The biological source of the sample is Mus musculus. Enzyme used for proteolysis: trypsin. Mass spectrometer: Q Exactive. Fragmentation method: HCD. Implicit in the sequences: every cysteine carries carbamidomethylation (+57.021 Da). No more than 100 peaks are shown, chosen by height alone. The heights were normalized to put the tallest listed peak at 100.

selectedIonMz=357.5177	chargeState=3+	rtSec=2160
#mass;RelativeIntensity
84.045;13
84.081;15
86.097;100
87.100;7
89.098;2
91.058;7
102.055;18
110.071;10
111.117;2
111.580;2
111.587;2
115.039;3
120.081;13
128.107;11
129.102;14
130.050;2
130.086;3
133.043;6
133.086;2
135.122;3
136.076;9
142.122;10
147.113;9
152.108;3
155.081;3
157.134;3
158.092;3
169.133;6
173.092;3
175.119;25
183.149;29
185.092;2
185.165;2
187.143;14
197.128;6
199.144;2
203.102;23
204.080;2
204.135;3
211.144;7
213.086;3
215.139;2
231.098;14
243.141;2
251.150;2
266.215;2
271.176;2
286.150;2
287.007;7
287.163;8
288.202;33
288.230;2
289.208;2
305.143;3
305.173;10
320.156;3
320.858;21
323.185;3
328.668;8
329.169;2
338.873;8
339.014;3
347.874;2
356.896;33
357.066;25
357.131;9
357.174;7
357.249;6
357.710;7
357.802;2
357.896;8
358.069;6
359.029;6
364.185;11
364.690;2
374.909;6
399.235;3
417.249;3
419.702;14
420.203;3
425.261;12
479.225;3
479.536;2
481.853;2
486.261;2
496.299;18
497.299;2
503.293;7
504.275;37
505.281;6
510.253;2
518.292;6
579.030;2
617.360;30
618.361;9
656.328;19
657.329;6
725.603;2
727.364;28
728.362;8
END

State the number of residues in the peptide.
Residues: 9.

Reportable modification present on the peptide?
No, nothing to report.

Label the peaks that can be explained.
84.045 [E-18 immonium], 86.097 [L/I immonium], 87.100 [L/I immonium iso1], 102.055 [E immonium], 110.071 [H immonium], 133.043 [C(cam) immonium], 158.092 [y1-17], 175.119 [y1], 187.143 [a2], 197.128 [b2-18], 215.139 [b2], 271.176 [y2-17], 288.202 [y2], 289.208 [y2 iso1], 320.156 [y5-17^2+], 328.668 [y5^2+], 329.169 [y5^2+ iso1], 364.185 [y6^2+], 419.702 [y7-18^2+], 420.203 [y7-18^2+ iso1], 425.261 [y3], 479.225 [y8^2+], 496.299 [y4], 497.299 [y4 iso1], 656.328 [y5], 657.329 [y5 iso1], 727.364 [y6], 728.362 [y6 iso1]

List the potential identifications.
{"LTEACAHLR": "99%"}